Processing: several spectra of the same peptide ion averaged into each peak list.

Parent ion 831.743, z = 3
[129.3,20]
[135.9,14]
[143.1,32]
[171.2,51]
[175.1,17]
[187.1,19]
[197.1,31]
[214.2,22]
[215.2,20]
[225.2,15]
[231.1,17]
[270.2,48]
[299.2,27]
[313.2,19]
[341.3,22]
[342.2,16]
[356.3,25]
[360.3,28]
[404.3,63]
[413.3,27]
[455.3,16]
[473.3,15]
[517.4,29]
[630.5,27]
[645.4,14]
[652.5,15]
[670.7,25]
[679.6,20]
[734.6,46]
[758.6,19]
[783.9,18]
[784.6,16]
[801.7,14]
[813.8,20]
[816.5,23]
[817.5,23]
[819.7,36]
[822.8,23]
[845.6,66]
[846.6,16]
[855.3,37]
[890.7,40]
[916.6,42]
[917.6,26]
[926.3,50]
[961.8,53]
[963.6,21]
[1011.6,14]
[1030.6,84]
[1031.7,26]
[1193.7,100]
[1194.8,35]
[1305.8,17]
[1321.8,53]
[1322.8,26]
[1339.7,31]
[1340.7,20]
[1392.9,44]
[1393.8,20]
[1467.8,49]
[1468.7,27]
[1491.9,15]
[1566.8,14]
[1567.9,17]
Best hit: ITEEVAAAAAVGAGGYVFHEHHEK (prob. 99%)
Modified residues: none
Molecular formula: C111H165N31O35
Matched intensity: 31%
Bonds covered: 11 of 23
What each peak is: immonium Y at 135.9; a2+ at 187.1; b2-H2O+ at 197.1; y3+ at 413.3; b4+ at 473.3; y13++ at 734.6; y14++ at 783.9; y6+ at 816.5; y15++ at 819.7; y16++ at 855.3; y17++ at 890.7; y18++ at 926.3; y19++ at 961.8; y7+ or b20-H2O++ at 963.6; y11+ at 1339.7; y11+ isotope at 1340.7; y13+ at 1467.8; y13+ isotope at 1468.7; y14+ at 1566.8; y14+ isotope at 1567.9

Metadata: The sample under study is from Zea mays. Tandem mass spectra were obtained by HCD. Low-resolution MS/MS; allow 0.5 m/z on fragment masses.